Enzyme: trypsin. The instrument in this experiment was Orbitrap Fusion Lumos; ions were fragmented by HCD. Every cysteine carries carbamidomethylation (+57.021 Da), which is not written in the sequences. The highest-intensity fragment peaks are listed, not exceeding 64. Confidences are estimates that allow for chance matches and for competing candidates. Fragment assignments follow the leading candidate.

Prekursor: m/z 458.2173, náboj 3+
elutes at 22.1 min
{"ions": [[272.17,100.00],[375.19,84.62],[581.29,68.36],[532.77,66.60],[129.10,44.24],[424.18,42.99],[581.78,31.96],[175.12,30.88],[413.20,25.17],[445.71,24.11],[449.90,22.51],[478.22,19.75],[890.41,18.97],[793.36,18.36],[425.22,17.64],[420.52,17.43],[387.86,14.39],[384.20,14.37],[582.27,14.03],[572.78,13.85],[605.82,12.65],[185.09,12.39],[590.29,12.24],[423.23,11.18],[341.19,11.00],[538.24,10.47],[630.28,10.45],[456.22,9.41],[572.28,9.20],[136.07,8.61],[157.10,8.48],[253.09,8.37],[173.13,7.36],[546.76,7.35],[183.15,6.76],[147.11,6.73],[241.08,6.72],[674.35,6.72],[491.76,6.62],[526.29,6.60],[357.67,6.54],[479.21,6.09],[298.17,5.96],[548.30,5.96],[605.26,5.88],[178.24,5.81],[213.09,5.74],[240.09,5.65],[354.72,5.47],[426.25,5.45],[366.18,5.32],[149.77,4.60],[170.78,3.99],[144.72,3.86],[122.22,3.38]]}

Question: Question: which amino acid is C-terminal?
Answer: Residue: arginine (R).

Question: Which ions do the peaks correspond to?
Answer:
y(1) +R: 175.12
y(2) +P: 272.17
y(6)^2: 424.18
y(8)^2 +LD: 538.24
y(10)^2 +PS: 630.28
y(10)^3: 420.52
b(3) +LPS: 298.17
b(5) +LD: 526.29
y(3)-H3PO4: 341.19
y(4)-H3PO4: 456.22
y(6)-H3PO4^2: 375.19
y(9)-H3PO4^2: 532.77
y(10)-H3PO4^2: 581.29
a(2): 183.15
internal PS-CO: 157.10
internal PS: 185.09
internal DH: 253.09
internal LDH: 366.18
internal PSLD: 413.20

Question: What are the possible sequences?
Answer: LPSLDHRDS[+79.9663]PR - 99%